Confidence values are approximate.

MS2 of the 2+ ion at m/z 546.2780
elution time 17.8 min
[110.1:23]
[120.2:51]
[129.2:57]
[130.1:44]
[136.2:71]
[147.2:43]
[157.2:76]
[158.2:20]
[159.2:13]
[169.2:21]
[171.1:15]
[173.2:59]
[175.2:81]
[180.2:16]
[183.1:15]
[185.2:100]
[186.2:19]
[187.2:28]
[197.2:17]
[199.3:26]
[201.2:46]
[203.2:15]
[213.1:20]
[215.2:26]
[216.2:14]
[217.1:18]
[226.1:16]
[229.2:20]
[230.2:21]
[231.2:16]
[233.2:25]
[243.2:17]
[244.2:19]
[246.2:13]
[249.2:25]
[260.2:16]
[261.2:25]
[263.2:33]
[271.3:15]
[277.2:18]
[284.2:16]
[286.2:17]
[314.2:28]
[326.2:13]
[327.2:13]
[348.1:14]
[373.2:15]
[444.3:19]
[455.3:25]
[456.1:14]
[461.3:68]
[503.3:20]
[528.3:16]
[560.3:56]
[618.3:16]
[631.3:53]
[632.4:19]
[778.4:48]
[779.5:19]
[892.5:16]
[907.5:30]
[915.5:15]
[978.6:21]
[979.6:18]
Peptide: LAEFAVGNDR
Reliability: secure
Alternative assignments: n/a
Modified residues: none | Matched intensity: 38% | Backbone bonds with an ion: 6 of 9 | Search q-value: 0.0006 | Observed mass: 1090.541 Da | Cleavage: one end was not made by the enzyme | Order not fixed by the main ion series: V6-D9
Annotated peaks: b2 = 185.2 | y1 = 175.2 | a2 = 157.2 | y4 or b4 = 461.3 | y5 = 560.3 | y6 = 631.3 | immonium F = 120.2 | y7 = 778.4 | y8 = 907.5 | b3 = 314.2 | y9 = 978.6 | y4-NH3 or b4-NH3 = 444.3 | y7 13C = 779.5 | y6 13C = 632.4 | a3 = 286.2

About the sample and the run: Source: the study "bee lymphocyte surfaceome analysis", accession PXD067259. The sample was sourced from Apis mellifera. Conditions of this sample: material: hemocytes; extract: cell-surface tryptic shaving peptides. The proteins underwent trypsin digestion. Data were collected with HCD fragmentation on Orbitrap Exploris 240. Fragment masses are of low resolution, good to about 0.5 m/z.